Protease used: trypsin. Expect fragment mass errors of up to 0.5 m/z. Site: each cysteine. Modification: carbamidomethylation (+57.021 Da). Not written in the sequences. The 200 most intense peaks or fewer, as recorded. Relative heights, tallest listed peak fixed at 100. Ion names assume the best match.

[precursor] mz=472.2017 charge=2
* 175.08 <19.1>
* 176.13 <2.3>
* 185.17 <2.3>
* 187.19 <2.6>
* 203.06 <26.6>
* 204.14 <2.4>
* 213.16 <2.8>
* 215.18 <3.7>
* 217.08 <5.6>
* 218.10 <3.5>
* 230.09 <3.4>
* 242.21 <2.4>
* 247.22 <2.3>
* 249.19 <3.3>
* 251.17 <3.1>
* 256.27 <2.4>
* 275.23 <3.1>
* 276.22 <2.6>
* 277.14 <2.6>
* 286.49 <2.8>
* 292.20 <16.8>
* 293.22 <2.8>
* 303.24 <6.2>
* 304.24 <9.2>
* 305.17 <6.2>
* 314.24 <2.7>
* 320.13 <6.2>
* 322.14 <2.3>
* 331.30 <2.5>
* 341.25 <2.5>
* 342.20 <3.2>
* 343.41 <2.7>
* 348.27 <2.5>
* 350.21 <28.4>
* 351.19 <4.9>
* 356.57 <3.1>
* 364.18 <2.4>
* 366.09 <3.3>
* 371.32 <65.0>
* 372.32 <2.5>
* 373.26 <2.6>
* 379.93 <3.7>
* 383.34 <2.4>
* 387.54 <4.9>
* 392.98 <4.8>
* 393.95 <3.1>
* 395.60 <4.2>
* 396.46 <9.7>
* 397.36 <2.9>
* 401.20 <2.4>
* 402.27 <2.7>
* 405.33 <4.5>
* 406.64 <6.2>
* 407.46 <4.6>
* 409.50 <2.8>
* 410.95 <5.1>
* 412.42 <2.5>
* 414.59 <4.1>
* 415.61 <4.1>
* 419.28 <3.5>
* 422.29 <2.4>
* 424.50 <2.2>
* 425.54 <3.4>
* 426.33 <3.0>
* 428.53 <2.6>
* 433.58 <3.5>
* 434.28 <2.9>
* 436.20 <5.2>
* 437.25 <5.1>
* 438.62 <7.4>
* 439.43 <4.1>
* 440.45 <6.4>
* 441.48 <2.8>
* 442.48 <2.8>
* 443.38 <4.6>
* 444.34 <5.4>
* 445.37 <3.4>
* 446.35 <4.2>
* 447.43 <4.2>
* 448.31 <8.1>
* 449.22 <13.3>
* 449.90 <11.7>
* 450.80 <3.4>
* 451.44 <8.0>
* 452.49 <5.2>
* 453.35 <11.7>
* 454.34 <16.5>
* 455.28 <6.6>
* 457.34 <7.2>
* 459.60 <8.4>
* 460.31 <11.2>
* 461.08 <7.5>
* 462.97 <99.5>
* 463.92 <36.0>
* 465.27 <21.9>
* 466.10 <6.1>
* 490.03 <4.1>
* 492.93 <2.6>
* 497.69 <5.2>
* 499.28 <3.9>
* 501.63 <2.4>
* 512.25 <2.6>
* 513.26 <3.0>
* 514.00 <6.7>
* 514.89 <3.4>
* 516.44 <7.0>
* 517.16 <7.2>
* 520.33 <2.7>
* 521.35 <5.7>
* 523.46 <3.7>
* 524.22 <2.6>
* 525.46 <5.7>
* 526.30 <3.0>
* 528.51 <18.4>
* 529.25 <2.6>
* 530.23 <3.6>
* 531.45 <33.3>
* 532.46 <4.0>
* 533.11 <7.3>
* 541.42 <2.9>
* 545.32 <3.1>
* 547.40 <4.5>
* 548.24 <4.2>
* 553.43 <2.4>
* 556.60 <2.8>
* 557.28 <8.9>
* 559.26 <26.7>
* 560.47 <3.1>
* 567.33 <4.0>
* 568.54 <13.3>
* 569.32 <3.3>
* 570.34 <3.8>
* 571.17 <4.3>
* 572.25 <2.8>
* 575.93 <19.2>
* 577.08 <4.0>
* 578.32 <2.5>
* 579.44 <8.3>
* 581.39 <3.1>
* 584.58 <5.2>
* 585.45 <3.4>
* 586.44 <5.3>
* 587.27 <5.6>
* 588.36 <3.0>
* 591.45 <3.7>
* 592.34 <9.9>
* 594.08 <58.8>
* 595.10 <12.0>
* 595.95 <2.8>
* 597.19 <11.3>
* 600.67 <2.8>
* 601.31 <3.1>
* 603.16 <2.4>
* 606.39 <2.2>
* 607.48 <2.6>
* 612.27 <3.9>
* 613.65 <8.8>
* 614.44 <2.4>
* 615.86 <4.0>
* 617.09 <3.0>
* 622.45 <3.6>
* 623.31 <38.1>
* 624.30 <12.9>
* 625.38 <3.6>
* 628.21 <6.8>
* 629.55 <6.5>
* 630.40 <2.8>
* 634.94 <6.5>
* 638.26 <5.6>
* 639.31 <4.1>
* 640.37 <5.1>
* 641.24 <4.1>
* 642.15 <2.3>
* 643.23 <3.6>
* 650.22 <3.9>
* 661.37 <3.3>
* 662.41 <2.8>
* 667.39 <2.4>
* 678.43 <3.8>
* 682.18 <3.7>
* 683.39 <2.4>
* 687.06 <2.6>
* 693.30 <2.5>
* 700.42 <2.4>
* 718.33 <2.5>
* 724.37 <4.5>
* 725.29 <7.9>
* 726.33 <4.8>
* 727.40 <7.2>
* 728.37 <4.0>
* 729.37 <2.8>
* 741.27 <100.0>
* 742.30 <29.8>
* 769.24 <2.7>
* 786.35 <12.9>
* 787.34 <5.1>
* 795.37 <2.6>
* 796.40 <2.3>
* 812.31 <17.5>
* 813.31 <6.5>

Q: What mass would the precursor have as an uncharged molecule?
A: In daltons, 942.389, from (m/z − 1.00728) × 2.

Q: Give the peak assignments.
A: y1 or a2 175.08, b2 203.06, b3 350.21, b3 iso1 351.19, y5^2 371.32, p-18^2 462.97, y4 594.08, y4 iso1 595.10, y5 741.27, y5 iso1 742.30, b6 769.24, y6 812.31, y6 iso1 813.31

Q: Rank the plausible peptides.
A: MAFMCQR, very high, 99%

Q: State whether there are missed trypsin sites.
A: No, none.

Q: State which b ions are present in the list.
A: b2, b3 and b6.

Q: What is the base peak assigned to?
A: Peak m/z 741.27 -> y5: the last 5 residues (FMCQR), charge 1+.

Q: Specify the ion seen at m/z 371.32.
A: For m/z 371.32, the assignment is y5^2: the last 5 residues (FMCQR), charge 2+.